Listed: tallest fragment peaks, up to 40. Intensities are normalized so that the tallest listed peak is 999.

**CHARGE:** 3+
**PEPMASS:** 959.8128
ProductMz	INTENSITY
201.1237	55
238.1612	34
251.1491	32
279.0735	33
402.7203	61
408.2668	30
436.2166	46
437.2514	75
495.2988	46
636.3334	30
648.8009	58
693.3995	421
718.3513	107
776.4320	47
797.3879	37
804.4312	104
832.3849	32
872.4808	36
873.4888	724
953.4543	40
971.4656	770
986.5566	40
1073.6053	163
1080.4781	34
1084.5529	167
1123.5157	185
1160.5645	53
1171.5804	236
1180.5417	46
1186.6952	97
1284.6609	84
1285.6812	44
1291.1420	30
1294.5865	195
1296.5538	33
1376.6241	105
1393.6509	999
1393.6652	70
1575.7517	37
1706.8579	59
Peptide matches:
1. VTPPPGSGPQNQYGNVLSLPT[+79.9663]PTSGLGR[+6.0201] [fairly confident]
Molecular formula: C116[13C]6H196N35O43P | Theoretical neutral mass: 2876.4165 Da | Cleavages seen: 11 of 27 | Protein match: B-lymphocyte antigen CD19 (CD19, P15391) | Position in protein: 336-363 | Species: Homo sapiens | Order not fixed by the main ion series: V1-T2, P3-S7, G8-Q12, Y13-V16, P20-T21, P22-T23, G25-L26, G27-R28
Peak assignments: 201.1237 -> b2; 238.1612 -> y2; 279.0735 -> int(PT[+79.9663]); 408.2668 -> y4; 436.2166 -> int(PPPGS); 437.2514 -> y9-H3PO4(2+); 495.2988 -> y5; 636.3334 -> b7; 693.3995 -> y7; 776.4320 -> y8-H3PO4; 873.4888 -> y9-H3PO4; 953.4543 -> y9-H2O; 971.4656 -> y9; 1073.6053 -> y11-H3PO4; 1084.5529 -> y10; 1160.5645 -> b12; 1171.5804 -> y11; 1186.6952 -> y12-H3PO4; 1284.6609 -> y12; 1575.7517 -> b16-H2O; 1706.8579 -> b17

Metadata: The sample analysed here came from Homo sapiens. Proteins were digested with trypsin. Instrument | Q Exactive HF-X. Multiply charged fragments may be listed at their singly charged m/z, since the data were charge-deconvoluted.